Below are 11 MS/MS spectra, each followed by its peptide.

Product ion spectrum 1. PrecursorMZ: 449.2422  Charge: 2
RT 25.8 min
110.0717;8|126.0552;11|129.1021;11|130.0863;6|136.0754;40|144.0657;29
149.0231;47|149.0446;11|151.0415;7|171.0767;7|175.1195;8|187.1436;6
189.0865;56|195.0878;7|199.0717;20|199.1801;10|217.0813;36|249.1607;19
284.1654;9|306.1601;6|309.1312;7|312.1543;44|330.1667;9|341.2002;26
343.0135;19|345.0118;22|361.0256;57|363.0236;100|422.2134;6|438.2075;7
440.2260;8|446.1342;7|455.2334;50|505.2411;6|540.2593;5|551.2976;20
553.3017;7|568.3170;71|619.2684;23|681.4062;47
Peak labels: 110.0717 [H immonium], 129.1021 [y1-H2O], 130.0863 [y1-NH3], 189.0865 [a2], 195.0878 [GH internal], 199.0717 [b2-H2O], 217.0813 [b2], 309.1312 [NGH internal], 312.1543 [b3-H2O], 330.1667 [b3], 341.2002 [y6++], 422.2134 [LNGH internal], 438.2075 [y4-NH3], 455.2334 [y4], 540.2593 [b5-NH3], 551.2976 [y5-NH3], 568.3170 [y5], 681.4062 [y6]
Match: N(deam)TLLNGHK [highly likely]
Theoretical neutral mass: 896.4716 Da | Cleavages seen: 3 of 7 | Protein: SWI/SNF-related matrix-associated actin-dependent regulator of chromatin subfamily E member 1-related (HMG20B, Q9P0W2) | Organism: Homo sapiens | Precursor neutral mass: 896.470 Da

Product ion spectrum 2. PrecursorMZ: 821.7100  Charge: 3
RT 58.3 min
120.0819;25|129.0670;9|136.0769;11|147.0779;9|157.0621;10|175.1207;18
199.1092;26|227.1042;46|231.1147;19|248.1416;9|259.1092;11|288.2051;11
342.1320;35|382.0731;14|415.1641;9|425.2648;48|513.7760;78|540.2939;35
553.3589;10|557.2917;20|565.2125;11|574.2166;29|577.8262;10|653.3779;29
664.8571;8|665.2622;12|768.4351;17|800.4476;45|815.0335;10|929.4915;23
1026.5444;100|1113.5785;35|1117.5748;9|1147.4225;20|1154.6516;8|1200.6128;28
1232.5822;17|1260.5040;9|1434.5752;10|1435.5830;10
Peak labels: 120.0819 [F immonium], 175.1207 [y1], 199.1092 [PE-CO internal], 227.1042 [PE internal], 288.2051 [y2], 342.1320 [PED internal], 425.2648 [y3], 513.7760 [y8++], 540.2939 [y4], 557.2917 [y9++], 653.3779 [y5], 800.4476 [y6], 929.4915 [y7], 1026.5444 [y8], 1113.5785 [y9], 1200.6128 [y10]
Match: (carb)-RQFSSPEDC(cam)LSSPEFLDHIR [highly likely]
Theoretical neutral mass: 2462.1285 Da | Cleavages seen: 10 of 19 | Protein: Neuroglobin (NGB, Q9NPG2) | Organism: Homo sapiens | Precursor neutral mass: 2462.108 Da

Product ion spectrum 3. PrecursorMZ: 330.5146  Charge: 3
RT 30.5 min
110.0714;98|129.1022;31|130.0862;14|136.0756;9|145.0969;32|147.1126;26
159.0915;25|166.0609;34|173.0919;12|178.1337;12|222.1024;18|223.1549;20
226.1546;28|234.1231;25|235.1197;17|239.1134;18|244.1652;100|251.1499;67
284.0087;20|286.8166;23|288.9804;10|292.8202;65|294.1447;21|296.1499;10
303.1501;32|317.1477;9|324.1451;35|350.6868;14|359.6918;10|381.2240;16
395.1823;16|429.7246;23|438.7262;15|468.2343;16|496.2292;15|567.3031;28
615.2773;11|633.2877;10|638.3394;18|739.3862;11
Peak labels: 110.0714 [H immonium], 129.1022 [y1-H2O], 130.0862 [y1-NH3], 145.0969 [TA-CO internal], 147.1126 [y1], 159.0915 [W immonium], 173.0919 [TA internal], 223.1549 [a2], 226.1546 [y2-H2O], 235.1197 [HP internal], 239.1134 [HT internal], 244.1652 [y2], 251.1499 [b2], 292.8202 [y7+++], 296.1499 [WH-CO internal], 324.1451 [WH internal], 381.2240 [y3], 395.1823 [AWH internal], 429.7246 [y7-H2O++], 438.7262 [y7++], 496.2292 [HTAW internal], 567.3031 [y4], 638.3394 [y5], 739.3862 [y6]
Match: LHTAWHPK [almost certain]
Theoretical neutral mass: 988.5243 Da | Cleavages seen: 7 of 7 | Protein: Serine/threonine-protein phosphatase 2A 55 kDa regulatory subunit B alpha isoform (PPP2R2A, P63151) | Organism: Homo sapiens | Precursor neutral mass: 988.522 Da

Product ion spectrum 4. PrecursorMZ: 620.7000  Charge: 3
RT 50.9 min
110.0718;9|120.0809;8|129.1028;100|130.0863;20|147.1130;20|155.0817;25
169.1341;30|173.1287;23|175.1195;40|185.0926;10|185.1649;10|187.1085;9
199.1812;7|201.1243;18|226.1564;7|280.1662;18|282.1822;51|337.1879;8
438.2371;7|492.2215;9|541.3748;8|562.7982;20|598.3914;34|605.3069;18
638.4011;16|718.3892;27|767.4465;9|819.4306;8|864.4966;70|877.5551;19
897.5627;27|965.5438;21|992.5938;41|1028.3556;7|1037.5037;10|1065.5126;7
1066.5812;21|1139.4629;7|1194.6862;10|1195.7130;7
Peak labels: 110.0718 [H immonium], 129.1028 [y1-H2O], 130.0863 [y1-NH3], 147.1130 [y1], 492.2215 [PEHQ internal], 541.3748 [b5], 598.3914 [b6], 605.3069 [PEHQL internal], 638.4011 [y5], 718.3892 [PEHQLL internal], 767.4465 [y6], 864.4966 [y7], 877.5551 [b9-H2O], 965.5438 [y8], 1066.5812 [y9]
Match: KVSLLGPVTTPEHQLLK [highly likely]
Theoretical neutral mass: 1859.0880 Da | Cleavages seen: 8 of 16 | Protein: Rac GTPase-activating protein 1 (RACGAP1, Q9H0H5) | Organism: Homo sapiens | Precursor neutral mass: 1859.078 Da

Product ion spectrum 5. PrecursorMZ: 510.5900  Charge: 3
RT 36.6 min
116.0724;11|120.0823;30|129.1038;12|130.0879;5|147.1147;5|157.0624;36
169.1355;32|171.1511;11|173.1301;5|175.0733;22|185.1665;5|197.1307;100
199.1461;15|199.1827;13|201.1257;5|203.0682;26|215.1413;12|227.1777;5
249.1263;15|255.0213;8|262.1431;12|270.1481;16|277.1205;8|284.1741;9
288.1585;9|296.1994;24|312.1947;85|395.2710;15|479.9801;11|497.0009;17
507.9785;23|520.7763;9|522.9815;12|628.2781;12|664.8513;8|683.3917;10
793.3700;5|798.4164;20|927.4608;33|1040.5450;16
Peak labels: 129.1038 [y1-H2O], 130.0879 [y1-NH3], 147.1147 [y1], 175.0733 [a2], 203.0682 [b2], 270.1481 [SSL-H2O internal], 284.1741 [y2], 288.1585 [SSL internal], 520.7763 [y9++], 683.3917 [y6], 798.4164 [y7], 927.4608 [y8], 1040.5450 [y9]
Match: SDSSLIEDSQALHK [almost certain]
Theoretical neutral mass: 1528.7369 Da | Cleavages seen: 7 of 13 | Protein: Leucine rich adaptor protein 1-like (LURAP1L, Q8IV03) | Organism: Homo sapiens | Precursor neutral mass: 1528.748 Da

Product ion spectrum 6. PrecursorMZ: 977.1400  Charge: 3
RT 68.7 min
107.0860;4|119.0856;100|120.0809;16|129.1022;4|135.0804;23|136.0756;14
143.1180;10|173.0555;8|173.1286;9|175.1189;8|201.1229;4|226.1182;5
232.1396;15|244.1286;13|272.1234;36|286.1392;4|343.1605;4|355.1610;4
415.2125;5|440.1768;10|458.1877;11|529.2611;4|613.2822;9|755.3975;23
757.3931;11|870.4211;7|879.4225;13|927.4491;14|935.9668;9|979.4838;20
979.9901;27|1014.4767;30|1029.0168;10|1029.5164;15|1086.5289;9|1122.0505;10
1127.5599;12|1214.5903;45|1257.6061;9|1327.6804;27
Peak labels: 173.0555 [DG internal], 173.1286 [SI-CO internal], 175.1189 [y1], 201.1229 [SI internal], 232.1396 [y2], 244.1286 [DK internal], 272.1234 [DGV internal], 286.1392 [VAD internal], 343.1605 [DGVA internal], 755.3975 [y6], 757.3931 [y14++], 870.4211 [y7], 879.4225 [y16++], 927.4491 [y8], 935.9668 [y17++], 979.4838 [y18++], 979.9901 [y18++ isotope], 1014.4767 [y9], 1029.0168 [y19++], 1029.5164 [y19++ isotope], 1086.5289 [y20++], 1122.0505 [y21++], 1127.5599 [y10], 1214.5903 [y11], 1257.6061 [y24++], 1327.6804 [y12]
Match: TADKDGVADVSIEDSVISLSGDHC(cam)IIGR [almost certain]
Theoretical neutral mass: 2928.4135 Da | Cleavages seen: 17 of 27 | Protein: Superoxide dismutase [Cu-Zn] (SOD1, P00441) | Organism: Homo sapiens | Precursor neutral mass: 2928.398 Da

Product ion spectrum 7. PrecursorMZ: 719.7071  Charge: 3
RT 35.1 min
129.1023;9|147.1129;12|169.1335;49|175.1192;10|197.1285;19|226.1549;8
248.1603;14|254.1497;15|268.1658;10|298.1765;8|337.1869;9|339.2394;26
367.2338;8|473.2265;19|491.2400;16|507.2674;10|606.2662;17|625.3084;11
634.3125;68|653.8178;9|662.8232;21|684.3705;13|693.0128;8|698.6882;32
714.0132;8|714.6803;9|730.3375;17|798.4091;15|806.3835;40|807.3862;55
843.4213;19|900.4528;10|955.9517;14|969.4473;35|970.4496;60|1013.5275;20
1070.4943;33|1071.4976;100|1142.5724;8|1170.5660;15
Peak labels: 175.1192 [y1], 254.1497 [GPV internal], 268.1658 [IGP internal], 298.1765 [PVT internal], 367.2338 [IGPV internal], 473.2265 [y4-H2O], 491.2400 [y4], 606.2662 [y5], 806.3835 [y7], 969.4473 [y8], 1070.4943 [y9]
Match: (carb)-YTTRRIGPVTYSIDGC(cam)VR [highly likely]
Theoretical neutral mass: 2156.0797 Da | Cleavages seen: 6 of 17 | Protein: Laminin subunit alpha-2 (LAMA2, P24043) | Organism: Homo sapiens | Precursor neutral mass: 2156.099 Da

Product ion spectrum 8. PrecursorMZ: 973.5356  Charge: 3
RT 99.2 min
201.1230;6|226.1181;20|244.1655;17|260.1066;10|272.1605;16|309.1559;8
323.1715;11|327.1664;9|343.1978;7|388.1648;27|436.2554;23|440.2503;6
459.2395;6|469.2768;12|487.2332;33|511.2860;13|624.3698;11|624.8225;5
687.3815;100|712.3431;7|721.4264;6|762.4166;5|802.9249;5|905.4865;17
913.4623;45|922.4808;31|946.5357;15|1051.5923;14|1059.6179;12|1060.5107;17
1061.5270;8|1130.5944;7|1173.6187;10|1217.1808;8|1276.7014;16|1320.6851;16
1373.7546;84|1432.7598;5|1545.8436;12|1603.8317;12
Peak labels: 226.1181 [PQ internal], 244.1655 [y2], 260.1066 [b2], 309.1559 [PQT-H2O internal], 323.1715 [PQP internal], 327.1664 [PQT internal], 343.1978 [QTL internal], 388.1648 [b3], 436.2554 [PQPI internal], 440.2503 [IPQT internal], 459.2395 [a4], 469.2768 [y4], 487.2332 [b4], 511.2860 [PQTLA internal], 624.3698 [PQTLAL internal], 687.3815 [y12++], 712.3431 [b6], 922.4808 [b8], 1051.5923 [y9], 1276.7014 [y11], 1373.7546 [y12], 1432.7598 [b13], 1545.8436 [b14]
Match: MQQVPQPIPQTLALPPQPLWSVPQPK [highly likely]
Theoretical neutral mass: 2917.5888 Da | Cleavages seen: 11 of 25 | Protein: Beta-casein (CSN2, P05814) | Organism: Homo sapiens | Precursor neutral mass: 2917.585 Da

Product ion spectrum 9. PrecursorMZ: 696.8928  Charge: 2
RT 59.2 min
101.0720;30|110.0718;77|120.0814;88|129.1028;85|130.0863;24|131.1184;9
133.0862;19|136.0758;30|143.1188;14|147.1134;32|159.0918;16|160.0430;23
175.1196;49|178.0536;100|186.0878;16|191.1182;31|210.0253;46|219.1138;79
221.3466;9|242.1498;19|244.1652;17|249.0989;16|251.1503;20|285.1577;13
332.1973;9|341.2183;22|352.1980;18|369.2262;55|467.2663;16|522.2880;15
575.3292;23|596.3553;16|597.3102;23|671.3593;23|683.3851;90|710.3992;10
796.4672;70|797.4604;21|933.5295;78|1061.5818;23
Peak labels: 101.0720 [Q immonium], 110.0718 [H immonium], 120.0814 [F immonium], 175.1196 [y1], 191.1182 [a2], 219.1138 [b2], 242.1498 [IQ internal], 251.1503 [HI internal], 332.1973 [b3], 352.1980 [y3-NH3], 369.2262 [y3], 467.2663 [y8++], 522.2880 [y9-H2O++], 596.3553 [y5], 597.3102 [b5], 683.3851 [y6], 710.3992 [b6], 796.4672 [y7], 933.5295 [y8], 1061.5818 [y9]
Match: FAIQHISLNPPR [almost certain]
Theoretical neutral mass: 1391.7674 Da | Cleavages seen: 8 of 11 | Protein: Eosinophil cationic protein (RNASE3, P12724) | Organism: Homo sapiens | Precursor neutral mass: 1391.771 Da

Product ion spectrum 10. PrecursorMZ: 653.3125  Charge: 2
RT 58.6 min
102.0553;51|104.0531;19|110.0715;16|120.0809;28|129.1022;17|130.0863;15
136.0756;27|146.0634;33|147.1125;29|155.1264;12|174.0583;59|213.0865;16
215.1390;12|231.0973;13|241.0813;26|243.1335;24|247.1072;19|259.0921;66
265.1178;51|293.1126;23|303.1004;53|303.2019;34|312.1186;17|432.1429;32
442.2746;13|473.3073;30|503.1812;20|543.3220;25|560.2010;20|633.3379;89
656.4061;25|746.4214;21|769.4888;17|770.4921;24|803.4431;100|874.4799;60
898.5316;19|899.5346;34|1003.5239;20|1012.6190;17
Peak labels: 102.0553 [E immonium], 104.0531 [M immonium], 129.1022 [y1-H2O], 130.0863 [y1-NH3], 146.0634 [a1], 147.1125 [y1], 174.0583 [b1], 231.0973 [EE-CO internal], 241.0813 [EE-H2O internal], 259.0921 [EE internal], 303.1004 [b2], 303.2019 [y3], 432.1429 [b3], 473.3073 [y5], 503.1812 [b4], 560.2010 [b5], 633.3379 [y6], 746.4214 [y7], 803.4431 [y8], 874.4799 [y9], 1003.5239 [y10]
Match: (ac)-MEEAGIC(cam)GLGVK [almost certain]
Theoretical neutral mass: 1304.6105 Da | Cleavages seen: 9 of 11 | Protein: Gamma-taxilin (TXLNG, Q9NUQ3) | Organism: Homo sapiens | Precursor neutral mass: 1304.610 Da

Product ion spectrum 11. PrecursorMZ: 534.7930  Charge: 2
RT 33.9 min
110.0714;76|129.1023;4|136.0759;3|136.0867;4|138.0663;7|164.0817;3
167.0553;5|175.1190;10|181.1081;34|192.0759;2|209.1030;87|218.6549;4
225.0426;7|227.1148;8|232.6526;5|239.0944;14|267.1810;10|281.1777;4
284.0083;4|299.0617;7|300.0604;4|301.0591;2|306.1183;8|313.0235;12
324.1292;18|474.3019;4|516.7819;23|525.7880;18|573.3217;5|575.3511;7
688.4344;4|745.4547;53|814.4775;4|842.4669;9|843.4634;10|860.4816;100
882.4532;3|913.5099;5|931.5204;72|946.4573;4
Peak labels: 110.0714 [H immonium], 175.1190 [y1], 181.1081 [a2], 209.1030 [b2], 306.1183 [b3-H2O], 324.1292 [b3], 474.3019 [y4], 525.7880 [parent-H2O++], 575.3511 [y5], 688.4344 [y6], 745.4547 [y7], 842.4669 [y8-H2O], 843.4634 [y8-NH3], 860.4816 [y8], 913.5099 [y9-H2O], 931.5204 [y9]
Match: HAN(deam)GLTLVSR [almost certain]
Theoretical neutral mass: 1067.5724 Da | Cleavages seen: 7 of 9 | Precursor neutral mass: 1067.571 Da

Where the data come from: The sample originates from Homo sapiens. Fragmentation = HCD.